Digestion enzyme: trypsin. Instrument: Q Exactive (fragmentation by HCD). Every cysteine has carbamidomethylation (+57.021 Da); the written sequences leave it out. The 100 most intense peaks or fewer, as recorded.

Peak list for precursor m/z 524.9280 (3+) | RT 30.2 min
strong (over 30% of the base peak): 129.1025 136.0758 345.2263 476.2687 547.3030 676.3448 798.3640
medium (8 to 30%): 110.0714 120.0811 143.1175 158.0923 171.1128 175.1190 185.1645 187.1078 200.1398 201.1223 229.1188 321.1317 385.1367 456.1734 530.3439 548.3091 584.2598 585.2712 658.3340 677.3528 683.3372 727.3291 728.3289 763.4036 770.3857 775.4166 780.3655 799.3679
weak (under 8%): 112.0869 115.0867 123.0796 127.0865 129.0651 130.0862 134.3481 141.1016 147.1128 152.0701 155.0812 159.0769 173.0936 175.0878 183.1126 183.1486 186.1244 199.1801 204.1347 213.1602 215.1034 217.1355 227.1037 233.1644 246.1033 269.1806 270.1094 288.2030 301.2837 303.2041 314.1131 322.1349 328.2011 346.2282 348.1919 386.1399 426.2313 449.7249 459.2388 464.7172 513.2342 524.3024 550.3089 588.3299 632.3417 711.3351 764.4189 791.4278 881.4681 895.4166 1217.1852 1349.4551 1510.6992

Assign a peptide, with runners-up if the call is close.
* DVKPGDDAVEAMGLR, very high

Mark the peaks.
y1 = 175.1190, y2 = 288.2030, y3 = 345.2263, y4 = 476.2687, y5 = 547.3030, y6 = 676.3448, y7 = 775.4166, b2 = 215.1034, b7 = 727.3291, b8 = 798.3640, y1-NH3 = 158.0923, y3-NH3 = 328.2011, y4-NH3 = 459.2388, y6-H2O = 658.3340, b8-H2O = 780.3655, a2 = 187.1078, internal-PG-CO = 127.0865, internal-AV-CO = 143.1175, internal-PG = 155.0812, internal-AV = 171.1128, internal-VE-CO = 201.1223, internal-VE = 229.1188, internal-PGD = 270.1094, internal-PGDD = 385.1367, internal-PGDDA = 456.1734, immonium R-NH3 = 112.0869, y3 isotope = 346.2282, internal-PGDD isotope = 386.1399, y5 isotope = 548.3091, y6 isotope = 677.3528, b7 isotope = 728.3289, b8 isotope = 799.3679